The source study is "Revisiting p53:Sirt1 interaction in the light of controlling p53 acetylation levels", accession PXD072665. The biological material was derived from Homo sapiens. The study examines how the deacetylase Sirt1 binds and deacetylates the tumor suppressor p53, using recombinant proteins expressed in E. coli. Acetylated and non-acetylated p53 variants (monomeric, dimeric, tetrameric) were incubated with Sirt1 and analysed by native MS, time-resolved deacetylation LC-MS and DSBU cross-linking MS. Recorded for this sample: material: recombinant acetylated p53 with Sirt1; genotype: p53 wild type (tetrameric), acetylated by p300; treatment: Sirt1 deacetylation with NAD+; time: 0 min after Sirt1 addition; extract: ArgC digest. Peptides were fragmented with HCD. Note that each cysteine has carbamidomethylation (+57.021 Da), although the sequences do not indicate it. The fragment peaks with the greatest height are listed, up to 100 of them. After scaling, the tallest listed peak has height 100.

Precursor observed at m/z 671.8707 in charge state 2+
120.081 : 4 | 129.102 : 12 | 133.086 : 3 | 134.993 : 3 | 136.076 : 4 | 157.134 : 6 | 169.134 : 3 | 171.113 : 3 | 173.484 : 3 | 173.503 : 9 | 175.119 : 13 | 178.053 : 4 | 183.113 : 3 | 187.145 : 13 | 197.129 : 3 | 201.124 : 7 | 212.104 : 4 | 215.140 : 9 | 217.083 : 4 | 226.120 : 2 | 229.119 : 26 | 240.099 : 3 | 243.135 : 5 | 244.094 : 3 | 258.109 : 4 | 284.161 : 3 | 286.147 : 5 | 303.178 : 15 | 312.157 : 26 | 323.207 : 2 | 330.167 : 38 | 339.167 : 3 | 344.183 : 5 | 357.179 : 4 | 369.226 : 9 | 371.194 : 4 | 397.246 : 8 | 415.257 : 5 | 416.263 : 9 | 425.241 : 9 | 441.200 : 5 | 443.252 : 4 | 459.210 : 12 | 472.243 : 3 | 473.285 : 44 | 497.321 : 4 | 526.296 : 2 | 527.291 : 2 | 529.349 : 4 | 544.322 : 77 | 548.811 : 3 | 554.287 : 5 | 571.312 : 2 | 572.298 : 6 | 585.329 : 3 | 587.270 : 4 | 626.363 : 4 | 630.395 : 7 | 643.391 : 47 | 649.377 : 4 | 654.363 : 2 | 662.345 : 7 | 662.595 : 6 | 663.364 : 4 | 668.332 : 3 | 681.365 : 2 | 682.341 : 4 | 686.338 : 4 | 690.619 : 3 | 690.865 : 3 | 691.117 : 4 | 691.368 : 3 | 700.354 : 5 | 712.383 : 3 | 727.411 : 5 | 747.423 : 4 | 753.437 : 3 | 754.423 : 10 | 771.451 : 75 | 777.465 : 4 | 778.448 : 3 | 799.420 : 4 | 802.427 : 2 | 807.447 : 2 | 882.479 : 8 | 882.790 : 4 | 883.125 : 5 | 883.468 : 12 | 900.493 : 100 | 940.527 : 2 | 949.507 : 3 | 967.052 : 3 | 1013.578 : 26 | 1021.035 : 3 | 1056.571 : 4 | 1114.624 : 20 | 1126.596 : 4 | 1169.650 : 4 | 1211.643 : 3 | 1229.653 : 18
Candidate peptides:
  IDTLEQVAGIQR: 0.99
Modified residues: none | Formula: C57H99N17O20 | Calculated mass: 1341.7252 Da | Backbone bonds with an ion: 11 of 11 | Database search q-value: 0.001 | Source protein: NAD-dependent protein deacetylase sirtuin-1 (SIRT1, Q96EB6) | Protein's organism: Homo sapiens | Specificity: one end was not made by the enzyme
Fragment assignments:
m/z 171.113: int(VA)
m/z 175.119: y(1)+
m/z 187.145: int(TL-CO)
m/z 197.129: int(TL-H2O)
m/z 201.124: a(2)+
m/z 215.140: int(TL)
m/z 217.083: int(DT)
m/z 229.119: b(2)+
m/z 240.099: int(EQ-H2O)
m/z 243.135: int(LE)
m/z 258.109: int(EQ)
m/z 303.178: y(2)+
m/z 312.157: b(3)-H2O+
m/z 330.167: b(3)+
m/z 339.167: int(EQV-H2O)
m/z 344.183: int(TLE)
m/z 357.179: int(EQV)
m/z 371.194: int(LEQ)
m/z 415.257: a(4)+
m/z 416.263: y(3)+
m/z 425.241: b(4)-H2O+
m/z 443.252: b(4)+
m/z 459.210: int(DTLE)
m/z 472.243: int(TLEQ)
m/z 473.285: y(4)+
m/z 527.291: y(5)-NH3+
m/z 544.322: y(5)+
m/z 548.811: y(10)-H2O++
m/z 554.287: b(5)-H2O+
m/z 572.298: b(5)+
m/z 626.363: y(6)-NH3+
m/z 643.391: y(6)+
m/z 663.364: precursor-NH3++
m/z 682.341: b(6)-H2O+
m/z 700.354: b(6)+
m/z 754.423: y(7)-NH3+
m/z 771.451: y(7)+
m/z 799.420: b(7)+
m/z 882.479: y(8)-H2O+
m/z 883.468: y(8)-NH3+
m/z 900.493: y(8)+
m/z 1013.578: y(9)+
m/z 1114.624: y(10)+
m/z 1211.643: y(11)-H2O+
m/z 1229.653: y(11)+